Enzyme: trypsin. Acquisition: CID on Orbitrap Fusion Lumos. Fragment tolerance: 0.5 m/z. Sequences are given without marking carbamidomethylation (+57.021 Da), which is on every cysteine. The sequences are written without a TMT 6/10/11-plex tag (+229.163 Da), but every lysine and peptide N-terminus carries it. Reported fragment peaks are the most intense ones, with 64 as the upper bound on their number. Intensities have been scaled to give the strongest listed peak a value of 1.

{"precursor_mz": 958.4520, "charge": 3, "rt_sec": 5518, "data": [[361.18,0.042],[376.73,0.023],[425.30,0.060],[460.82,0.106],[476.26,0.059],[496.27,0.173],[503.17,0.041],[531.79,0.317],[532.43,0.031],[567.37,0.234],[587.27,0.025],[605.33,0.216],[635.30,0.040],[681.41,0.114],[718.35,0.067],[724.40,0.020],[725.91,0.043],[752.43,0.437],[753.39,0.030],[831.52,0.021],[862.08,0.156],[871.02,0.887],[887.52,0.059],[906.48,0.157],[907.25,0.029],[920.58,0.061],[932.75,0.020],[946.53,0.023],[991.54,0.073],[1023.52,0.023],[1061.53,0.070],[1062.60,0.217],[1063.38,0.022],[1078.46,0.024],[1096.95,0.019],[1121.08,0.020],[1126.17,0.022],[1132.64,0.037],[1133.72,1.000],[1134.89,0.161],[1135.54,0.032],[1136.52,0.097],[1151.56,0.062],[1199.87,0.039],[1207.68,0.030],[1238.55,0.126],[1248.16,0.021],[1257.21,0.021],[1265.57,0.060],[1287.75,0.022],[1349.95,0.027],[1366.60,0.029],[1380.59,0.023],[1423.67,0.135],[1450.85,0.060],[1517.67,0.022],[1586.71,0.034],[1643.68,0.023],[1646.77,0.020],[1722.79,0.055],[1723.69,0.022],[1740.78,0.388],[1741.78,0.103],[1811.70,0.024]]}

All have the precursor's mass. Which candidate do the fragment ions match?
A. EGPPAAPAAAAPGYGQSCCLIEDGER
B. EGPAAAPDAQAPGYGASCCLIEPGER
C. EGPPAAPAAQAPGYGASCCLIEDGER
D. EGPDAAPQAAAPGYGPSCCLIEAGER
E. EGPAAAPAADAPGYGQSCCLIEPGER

A
Matched b and y ions by option: 28 for A, 7 for B, 19 for C, 1 for D and 10 for E.

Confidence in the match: very strong
Labelled peaks: 361.18 is y3; 476.26 is y4; 605.33 is y5; 718.35 is y6; 1151.56 is y9; 1238.55 is y10; 1366.60 is y11; 1423.67 is y12; 1586.71 is y13; 1643.68 is y14; 1740.78 is y15; 871.02 is y15^2+; 1811.70 is y16; 906.48 is y16^2+; 1061.53 is y20^2+; 1132.64 is y22^2+; 681.41 is b5; 752.43 is b6; 920.58 is b8; 460.82 is b8^2+; 1062.60 is b10; 531.79 is b10^2+; 1133.72 is b11; 1287.75 is b13; 1450.85 is b14; 725.91 is b14^2+; 1078.46 is b20^2+; 1257.21 is b23^2+; 587.27 is y5-H2O; 1126.17 is b21-H2O^2+; 1248.16 is b23-H2O^2+; 567.37 is b11^2+ or y9-H2O^2+; 862.08 is b17^2+ or y15-H2O^2+; 753.39 is b6 M+1; 1134.89 is b11 M+1; 1741.78 is y15 M+1